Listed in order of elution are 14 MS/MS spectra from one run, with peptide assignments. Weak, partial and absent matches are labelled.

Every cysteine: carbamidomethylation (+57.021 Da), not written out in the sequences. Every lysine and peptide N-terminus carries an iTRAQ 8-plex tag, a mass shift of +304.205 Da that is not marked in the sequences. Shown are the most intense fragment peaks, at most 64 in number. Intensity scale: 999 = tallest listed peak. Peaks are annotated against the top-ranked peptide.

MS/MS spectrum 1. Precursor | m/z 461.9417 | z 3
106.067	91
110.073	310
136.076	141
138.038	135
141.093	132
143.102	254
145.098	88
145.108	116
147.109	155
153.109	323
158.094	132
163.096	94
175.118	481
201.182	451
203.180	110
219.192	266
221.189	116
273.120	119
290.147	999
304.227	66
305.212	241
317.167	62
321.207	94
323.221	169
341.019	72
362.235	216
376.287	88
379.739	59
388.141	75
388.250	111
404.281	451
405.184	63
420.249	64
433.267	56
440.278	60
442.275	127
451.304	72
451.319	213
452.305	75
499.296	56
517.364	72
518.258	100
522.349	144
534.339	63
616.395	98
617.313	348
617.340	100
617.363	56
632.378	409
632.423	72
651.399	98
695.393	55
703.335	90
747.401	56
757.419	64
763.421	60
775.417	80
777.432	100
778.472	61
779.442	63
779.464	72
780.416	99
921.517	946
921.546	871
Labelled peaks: -
Hits: no confident match
Precursor neutral mass: 1382.803 Da

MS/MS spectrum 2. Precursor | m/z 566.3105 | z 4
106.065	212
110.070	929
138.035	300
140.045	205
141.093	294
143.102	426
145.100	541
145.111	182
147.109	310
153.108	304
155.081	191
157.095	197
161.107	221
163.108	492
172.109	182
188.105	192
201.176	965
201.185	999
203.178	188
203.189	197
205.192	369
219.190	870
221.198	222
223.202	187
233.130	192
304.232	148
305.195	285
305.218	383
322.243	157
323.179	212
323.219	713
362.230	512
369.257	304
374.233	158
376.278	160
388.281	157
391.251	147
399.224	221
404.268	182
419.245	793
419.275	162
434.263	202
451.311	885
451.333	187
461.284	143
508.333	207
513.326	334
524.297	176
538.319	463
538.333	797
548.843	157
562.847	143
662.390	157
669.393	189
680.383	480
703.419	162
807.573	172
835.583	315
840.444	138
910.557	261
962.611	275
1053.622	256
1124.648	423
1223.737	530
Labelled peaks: 451.31: y1+, 508.33: y2+, 369.26: b1++, 1053.62: b4+, 1124.65: b5+, 562.85: b5++, 1223.74: b6+, 662.39: y4-NH3+, 703.42: b8-H2O++, 840.44: b10-H2O++
Hits: {"KVGCAVVTCNGGK": 0.80, "other": 0.20}
Precursor neutral mass: 2261.213 Da

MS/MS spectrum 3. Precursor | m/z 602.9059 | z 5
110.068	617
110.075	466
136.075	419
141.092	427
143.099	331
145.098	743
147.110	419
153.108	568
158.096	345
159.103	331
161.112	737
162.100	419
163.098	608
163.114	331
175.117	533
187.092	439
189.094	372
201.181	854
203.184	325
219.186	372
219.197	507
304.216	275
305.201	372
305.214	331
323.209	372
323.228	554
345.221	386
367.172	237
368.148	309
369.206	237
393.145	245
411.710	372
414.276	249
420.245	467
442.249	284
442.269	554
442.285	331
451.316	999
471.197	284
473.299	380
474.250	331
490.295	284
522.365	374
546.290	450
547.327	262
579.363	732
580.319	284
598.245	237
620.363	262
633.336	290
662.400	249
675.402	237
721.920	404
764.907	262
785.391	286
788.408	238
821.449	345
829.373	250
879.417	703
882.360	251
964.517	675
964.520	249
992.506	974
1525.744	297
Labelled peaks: 522.37: y2+, 579.36: y3+, 442.27: b1+, 411.71: b4++, 879.42: b5+, 992.51: b6+, 546.29: b7++, 821.45: b12++, 633.34: b14+++, 414.28: a1+, 964.52: a6+, 110.07: immonium H, 305.21: whole tag
Hits: {"HHNEGIVLATHQQQQGSDFGKA": 0.90}
PTMs: only the fixed ones
Elemental formula: C116[13C]14H204N40[15N]2O40
Intensity explained: 24%
Bonds covered: 9 of 21
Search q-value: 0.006
Precursor neutral mass: 3009.493 Da

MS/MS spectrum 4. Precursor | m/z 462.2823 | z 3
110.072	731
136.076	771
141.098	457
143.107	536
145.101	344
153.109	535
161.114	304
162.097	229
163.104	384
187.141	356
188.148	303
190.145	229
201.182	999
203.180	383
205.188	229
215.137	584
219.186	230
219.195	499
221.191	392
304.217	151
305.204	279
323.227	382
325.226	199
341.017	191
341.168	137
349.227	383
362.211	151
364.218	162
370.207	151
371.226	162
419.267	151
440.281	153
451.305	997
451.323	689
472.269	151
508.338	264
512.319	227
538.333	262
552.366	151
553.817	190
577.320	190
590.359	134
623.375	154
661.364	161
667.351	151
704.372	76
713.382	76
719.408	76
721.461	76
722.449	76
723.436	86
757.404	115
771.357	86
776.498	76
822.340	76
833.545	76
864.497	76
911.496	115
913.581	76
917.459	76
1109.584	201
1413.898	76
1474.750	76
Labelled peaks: -
Hits: no reliable match
Precursor neutral mass: 1383.825 Da

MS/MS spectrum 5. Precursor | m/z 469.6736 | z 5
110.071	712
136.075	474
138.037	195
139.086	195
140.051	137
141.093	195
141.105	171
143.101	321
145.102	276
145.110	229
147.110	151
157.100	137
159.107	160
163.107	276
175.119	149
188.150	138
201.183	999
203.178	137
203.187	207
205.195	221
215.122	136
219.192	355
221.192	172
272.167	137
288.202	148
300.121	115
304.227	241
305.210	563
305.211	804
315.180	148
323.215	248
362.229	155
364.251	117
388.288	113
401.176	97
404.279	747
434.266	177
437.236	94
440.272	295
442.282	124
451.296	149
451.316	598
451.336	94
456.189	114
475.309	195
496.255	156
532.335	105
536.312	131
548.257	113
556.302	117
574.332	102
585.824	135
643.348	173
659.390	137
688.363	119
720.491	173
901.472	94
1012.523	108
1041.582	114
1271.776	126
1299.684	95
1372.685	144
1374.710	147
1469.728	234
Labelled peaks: -
Hits: unassigned
Precursor neutral mass: 2343.332 Da

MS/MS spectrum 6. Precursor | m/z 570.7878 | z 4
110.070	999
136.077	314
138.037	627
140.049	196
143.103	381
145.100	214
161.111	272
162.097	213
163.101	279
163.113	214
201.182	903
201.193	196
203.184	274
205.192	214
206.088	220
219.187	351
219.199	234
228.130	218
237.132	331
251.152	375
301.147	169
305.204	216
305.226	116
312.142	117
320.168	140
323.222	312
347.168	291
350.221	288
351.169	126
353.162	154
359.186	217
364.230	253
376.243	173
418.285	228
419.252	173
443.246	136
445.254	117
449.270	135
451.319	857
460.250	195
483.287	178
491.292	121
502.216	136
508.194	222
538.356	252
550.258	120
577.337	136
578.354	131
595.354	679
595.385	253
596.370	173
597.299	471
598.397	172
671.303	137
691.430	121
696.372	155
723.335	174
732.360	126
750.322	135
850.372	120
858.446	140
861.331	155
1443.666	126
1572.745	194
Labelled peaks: -
Hits: unknown
Precursor neutral mass: 2279.122 Da

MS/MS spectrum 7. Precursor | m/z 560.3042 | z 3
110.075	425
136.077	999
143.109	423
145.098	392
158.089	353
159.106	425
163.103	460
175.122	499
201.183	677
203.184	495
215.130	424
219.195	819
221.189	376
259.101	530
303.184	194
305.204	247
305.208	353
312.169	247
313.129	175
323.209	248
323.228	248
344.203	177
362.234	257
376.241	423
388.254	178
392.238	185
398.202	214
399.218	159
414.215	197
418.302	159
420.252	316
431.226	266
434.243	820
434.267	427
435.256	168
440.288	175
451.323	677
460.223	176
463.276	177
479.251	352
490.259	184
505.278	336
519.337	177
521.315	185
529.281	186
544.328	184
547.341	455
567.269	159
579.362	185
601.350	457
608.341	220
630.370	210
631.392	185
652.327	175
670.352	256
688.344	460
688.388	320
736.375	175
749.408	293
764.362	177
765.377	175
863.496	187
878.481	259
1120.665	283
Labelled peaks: 175.12: y1+, 303.18: y2+, 431.23: y3+, 544.33: y4+, 601.35: y5+, 688.39: y6+, 434.27: b1+, 547.34: b2+, 749.41: b4+, 878.48: b5+, 158.09: y1-NH3+, 414.22: y3-NH3+, 670.35: y6-H2O+, 392.24: y7-H2O++, 630.37: b3-H2O+, 519.34: a2+
Hits: {"ELTTEISGLQQR": 0.99}
PTMs: only the fixed ones
Elemental formula: C64[13C]7H123N20[15N]O25
Intensity explained: 23%
Bonds covered: 10 of 11
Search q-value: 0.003
Precursor neutral mass: 1677.891 Da

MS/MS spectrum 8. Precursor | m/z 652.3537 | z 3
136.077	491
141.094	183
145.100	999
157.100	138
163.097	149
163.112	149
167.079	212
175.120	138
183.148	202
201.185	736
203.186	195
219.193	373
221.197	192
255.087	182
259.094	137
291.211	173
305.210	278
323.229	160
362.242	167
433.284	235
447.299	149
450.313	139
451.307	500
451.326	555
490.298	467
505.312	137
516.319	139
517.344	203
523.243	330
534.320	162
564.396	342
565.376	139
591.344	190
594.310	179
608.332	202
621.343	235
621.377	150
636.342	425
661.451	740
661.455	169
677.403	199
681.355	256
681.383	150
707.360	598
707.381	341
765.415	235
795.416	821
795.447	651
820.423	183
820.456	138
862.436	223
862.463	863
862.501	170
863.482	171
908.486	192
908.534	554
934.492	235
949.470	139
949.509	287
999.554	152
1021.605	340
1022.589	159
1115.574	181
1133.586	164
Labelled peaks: 175.12: y1+, 1021.61: y7+, 534.32: b3+, 591.34: b4+, 516.32: b3-H2O+, 305.21: whole tag
Hits: {"AASGGGGGGGGGGSRKR isolated at M+1": 0.75, "other": 0.25}
Precursor neutral mass: 1954.039 Da (M+1 peak)

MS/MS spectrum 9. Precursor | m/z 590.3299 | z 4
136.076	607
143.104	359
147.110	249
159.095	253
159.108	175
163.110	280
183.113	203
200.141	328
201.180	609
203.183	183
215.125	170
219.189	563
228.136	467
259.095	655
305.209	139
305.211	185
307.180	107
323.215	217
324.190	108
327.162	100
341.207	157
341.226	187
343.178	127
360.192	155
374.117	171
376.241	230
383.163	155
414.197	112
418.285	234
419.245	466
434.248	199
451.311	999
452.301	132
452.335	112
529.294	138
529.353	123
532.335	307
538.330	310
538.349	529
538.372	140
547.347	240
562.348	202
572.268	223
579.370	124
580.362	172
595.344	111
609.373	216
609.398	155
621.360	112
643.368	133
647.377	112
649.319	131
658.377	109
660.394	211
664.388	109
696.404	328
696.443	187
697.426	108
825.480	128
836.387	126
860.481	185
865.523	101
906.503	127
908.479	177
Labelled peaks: -
Hits: not identified
Precursor neutral mass: 2357.290 Da

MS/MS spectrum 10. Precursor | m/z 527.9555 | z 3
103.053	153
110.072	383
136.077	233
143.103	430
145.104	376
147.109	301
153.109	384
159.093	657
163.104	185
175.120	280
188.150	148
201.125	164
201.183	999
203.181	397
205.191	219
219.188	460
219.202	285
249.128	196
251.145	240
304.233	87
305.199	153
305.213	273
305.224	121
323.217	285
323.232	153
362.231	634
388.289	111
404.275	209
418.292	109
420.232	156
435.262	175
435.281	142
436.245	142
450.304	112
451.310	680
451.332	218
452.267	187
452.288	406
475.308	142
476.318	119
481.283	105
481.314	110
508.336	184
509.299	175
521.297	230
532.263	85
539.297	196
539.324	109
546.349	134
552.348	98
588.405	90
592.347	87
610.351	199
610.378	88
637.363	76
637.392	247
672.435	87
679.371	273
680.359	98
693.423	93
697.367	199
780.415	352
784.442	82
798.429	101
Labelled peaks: 451.31: y1+, 637.39: y2+, 784.44: y3+, 452.29: b1+, 539.32: b2+, 610.35: b3+, 697.37: b4+, 798.43: b5+, 521.30: b2-H2O+, 592.35: b3-H2O+, 679.37: b4-H2O+, 780.42: b5-H2O+, 159.09: immonium W, 305.21: whole tag
Hits: {"FSASTFWK": 0.95}
PTMs: only the fixed ones
Elemental formula: C62[13C]14H112N16[15N]2O18
Intensity explained: 27%
Bonds covered: 7 of 7
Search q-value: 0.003
Precursor neutral mass: 1580.845 Da

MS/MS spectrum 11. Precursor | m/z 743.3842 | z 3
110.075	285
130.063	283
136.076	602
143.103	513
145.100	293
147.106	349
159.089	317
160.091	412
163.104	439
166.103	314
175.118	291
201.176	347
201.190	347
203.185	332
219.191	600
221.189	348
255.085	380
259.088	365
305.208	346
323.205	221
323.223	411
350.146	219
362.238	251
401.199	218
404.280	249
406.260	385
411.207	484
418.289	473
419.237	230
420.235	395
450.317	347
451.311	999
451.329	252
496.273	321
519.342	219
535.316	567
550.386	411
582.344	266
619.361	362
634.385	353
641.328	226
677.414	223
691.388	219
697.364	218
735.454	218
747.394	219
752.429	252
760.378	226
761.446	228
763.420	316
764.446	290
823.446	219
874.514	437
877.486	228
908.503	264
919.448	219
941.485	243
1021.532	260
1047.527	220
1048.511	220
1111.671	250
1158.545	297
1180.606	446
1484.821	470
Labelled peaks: -
Hits: unassigned
Precursor neutral mass: 2227.131 Da

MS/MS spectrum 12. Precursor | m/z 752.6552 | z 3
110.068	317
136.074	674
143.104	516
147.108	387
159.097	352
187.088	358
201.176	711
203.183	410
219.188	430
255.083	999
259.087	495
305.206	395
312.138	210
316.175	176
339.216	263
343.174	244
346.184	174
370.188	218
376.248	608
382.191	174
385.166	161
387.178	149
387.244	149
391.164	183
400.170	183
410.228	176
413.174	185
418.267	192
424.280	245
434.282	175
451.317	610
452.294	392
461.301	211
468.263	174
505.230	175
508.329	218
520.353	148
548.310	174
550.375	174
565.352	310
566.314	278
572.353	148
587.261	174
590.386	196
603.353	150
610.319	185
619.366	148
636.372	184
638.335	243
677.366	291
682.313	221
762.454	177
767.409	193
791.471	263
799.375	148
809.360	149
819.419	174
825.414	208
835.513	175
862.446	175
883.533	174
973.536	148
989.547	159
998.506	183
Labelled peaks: -
Hits: none found
Precursor neutral mass: 2254.944 Da

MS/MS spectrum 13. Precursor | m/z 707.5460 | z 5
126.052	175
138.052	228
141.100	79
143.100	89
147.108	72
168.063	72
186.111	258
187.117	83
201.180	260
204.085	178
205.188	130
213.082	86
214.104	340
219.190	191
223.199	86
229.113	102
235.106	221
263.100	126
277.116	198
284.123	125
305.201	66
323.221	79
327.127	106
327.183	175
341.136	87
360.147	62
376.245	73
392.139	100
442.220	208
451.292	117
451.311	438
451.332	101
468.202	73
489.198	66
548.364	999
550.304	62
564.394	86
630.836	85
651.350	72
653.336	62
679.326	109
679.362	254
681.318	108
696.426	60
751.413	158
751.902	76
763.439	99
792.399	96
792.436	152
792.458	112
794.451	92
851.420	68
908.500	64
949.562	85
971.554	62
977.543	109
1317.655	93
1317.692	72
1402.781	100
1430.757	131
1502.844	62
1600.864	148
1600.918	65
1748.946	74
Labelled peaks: -
Hits: not identified
Precursor neutral mass: 3532.694 Da

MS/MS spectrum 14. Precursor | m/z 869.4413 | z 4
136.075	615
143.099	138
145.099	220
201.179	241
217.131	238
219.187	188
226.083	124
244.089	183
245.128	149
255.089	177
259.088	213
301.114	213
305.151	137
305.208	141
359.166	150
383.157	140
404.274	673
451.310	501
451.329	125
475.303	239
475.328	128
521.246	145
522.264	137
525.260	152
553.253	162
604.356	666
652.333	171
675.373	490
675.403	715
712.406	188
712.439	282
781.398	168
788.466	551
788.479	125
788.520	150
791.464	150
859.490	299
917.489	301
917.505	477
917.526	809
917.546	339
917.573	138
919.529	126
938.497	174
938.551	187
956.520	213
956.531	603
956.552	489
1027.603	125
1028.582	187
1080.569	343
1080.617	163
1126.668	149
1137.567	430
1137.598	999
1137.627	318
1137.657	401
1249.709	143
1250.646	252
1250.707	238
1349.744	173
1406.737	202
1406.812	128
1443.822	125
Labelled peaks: -
Hits: unknown
Precursor neutral mass: 3473.736 Da

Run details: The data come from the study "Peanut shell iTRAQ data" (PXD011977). Sample source (organism): Arachis hypogaea. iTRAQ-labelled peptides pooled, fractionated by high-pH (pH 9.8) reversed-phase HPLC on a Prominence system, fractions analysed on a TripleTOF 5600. Sample conditions: run type: fraction series; material: shell; extract: high-pH reversed-phase peptide fraction; itraq channels: mixed treatment conditions. Proteolytic enzyme: trypsin. Data were collected on TripleTOF 5600.